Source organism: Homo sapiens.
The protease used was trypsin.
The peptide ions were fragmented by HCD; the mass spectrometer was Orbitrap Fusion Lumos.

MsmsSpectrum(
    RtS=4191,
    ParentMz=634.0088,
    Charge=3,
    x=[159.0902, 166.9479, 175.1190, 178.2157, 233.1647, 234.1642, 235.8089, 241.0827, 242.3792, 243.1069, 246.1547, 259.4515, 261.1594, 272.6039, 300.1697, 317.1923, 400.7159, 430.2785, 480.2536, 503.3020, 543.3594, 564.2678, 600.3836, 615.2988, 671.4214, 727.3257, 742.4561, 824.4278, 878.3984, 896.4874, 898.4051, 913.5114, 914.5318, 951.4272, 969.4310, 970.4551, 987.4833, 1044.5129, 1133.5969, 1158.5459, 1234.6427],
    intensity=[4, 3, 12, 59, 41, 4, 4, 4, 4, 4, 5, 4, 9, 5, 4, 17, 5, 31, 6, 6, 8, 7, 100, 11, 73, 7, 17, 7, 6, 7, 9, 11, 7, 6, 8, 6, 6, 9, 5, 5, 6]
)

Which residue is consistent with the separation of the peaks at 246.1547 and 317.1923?
Spacing 71.0376 -> alanine (A), residue mass 71.0371.

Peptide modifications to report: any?
Yes. Reportable: a diglycine remnant of ubiquitin on K3.

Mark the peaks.
y1	175.1190
a2	233.1647
internal-GNA	243.1069
y2	246.1547
b2	261.1594
y3-17	300.1697
y3	317.1923
y4	430.2785
b3	503.3020
y5	543.3594
y6	600.3836
b10^2	615.2988
y7	671.4214
y8	742.4561
b6	824.4278
y10-17	896.4874
y10	913.5114
b7-17	970.4551
b7	987.4833
b8	1044.5129
y12	1133.5969
b9	1158.5459
y13	1234.6427

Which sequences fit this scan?
#1 FIK[GG]YTGYGNAAGLLAAR [99%]

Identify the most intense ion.
Peak m/z 600.3836 -> y6: the last 6 residues (GLLAAR), charge 1+.

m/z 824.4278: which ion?
m/z 824.4278 = b6; the first 6 residues (FIKYTG), charge 1+.

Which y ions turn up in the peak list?
y1, y2, y3, y4, y5, y6, y7, y8, y10, y12 and y13.

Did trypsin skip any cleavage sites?
No site was missed.